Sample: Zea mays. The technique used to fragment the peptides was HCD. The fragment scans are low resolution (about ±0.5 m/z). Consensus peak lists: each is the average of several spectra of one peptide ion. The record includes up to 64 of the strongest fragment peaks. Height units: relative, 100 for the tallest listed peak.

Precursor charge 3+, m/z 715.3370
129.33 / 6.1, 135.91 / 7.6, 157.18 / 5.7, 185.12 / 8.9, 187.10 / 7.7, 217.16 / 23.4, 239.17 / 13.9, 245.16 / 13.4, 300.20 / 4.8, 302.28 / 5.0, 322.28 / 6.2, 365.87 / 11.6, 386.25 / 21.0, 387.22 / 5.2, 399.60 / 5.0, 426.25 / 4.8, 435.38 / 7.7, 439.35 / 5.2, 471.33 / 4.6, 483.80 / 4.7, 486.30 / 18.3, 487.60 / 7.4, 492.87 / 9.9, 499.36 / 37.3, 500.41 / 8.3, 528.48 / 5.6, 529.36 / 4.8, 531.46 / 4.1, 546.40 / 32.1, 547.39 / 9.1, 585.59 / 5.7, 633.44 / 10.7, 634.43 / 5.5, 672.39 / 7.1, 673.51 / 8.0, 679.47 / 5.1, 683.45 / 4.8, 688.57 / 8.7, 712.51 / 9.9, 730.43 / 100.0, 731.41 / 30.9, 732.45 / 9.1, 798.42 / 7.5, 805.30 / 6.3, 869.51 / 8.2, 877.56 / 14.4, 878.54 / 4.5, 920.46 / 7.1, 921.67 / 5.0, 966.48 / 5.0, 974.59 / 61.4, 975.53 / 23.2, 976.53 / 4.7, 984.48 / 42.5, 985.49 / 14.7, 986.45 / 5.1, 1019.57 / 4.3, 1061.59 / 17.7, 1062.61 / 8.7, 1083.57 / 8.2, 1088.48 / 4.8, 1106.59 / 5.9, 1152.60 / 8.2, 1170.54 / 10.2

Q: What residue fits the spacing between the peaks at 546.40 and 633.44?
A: It works out to 87.04, which fits serine (S) (residue mass 87.03).

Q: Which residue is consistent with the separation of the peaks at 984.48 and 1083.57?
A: Subtraction gives 99.09, which matches the residue mass of valine (V) (99.07).

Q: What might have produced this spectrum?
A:
#1 THM(ox)IPSDADVSPFPSPNTSK: 99%

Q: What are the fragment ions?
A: 217.16 y2-NH3+, 239.17 b2+, 365.87 y7++, 386.25 b3+, 387.22 b3+ isotope, 435.38 b8++, 439.35 y8++, 471.33 a4+, 492.87 b9++, 499.36 b4+, 500.41 b4+ isotope, 531.46 y10++, 546.40 y5+, 547.39 y5+ isotope, 633.44 y6+, 683.45 b6+, 712.51 y7-H2O+, 730.43 y7+, 798.42 b7+, 869.51 b8+, 877.56 y8+, 878.54 y8+ isotope, 966.48 b9-H2O+, 974.59 y9+, 975.53 y9+ isotope, 984.48 b9+, 985.49 b9+ isotope, 1061.59 y10+, 1062.61 y10+ isotope, 1083.57 b10+, 1152.60 b11-H2O+, 1170.54 b11+

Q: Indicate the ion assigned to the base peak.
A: The ion y7+ gives the peak at m/z 730.43; it corresponds to the last 7 residues (PSPNTSK), charge 1+.

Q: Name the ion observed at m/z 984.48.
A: Identity of m/z 984.48: b9+ - the first 9 residues (THMIPSDAD), charge 1+.